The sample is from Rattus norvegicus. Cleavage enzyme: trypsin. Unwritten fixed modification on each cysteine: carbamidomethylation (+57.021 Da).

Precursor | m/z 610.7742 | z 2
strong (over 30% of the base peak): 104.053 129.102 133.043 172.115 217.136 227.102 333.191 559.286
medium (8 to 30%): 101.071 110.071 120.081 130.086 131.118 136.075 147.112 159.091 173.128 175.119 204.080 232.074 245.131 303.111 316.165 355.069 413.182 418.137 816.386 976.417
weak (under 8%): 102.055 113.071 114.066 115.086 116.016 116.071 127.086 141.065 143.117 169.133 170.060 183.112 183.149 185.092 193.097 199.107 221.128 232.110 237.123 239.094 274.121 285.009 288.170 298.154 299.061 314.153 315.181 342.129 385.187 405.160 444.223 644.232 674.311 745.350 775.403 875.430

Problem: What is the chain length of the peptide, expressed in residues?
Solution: 10 residues.

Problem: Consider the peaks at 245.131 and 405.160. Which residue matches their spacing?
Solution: A difference of 160.029 is observed; it matches cysteine (C) with carbamidomethylation, residue mass 160.031.

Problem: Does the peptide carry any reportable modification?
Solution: No, nothing to report.

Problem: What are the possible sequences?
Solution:
1) MLCAADPEWK, very high

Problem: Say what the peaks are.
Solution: 147.112 y1; 333.191 y2; 559.286 y4; 674.311 y5; 745.350 y6; 816.386 y7; 976.417 y8; 245.131 b2; 405.160 b3; 129.102 y1-H2O; 130.086 y1-NH3; 315.181 y2-H2O; 316.165 y2-NH3; 444.223 y3-H2O; 217.136 a2; 199.107 int(PE-CO); 204.080 int(CA-CO); 227.102 int(PE); 232.074 int(CA); 274.121 int(LC); 303.111 int(CAA); 342.129 int(DPE); 413.182 int(PEW); 418.137 int(CAAD); 102.055 imm. E; 104.053 imm. M; 133.043 imm. C(cam); 159.091 imm. W

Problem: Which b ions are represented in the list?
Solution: b2 and b3.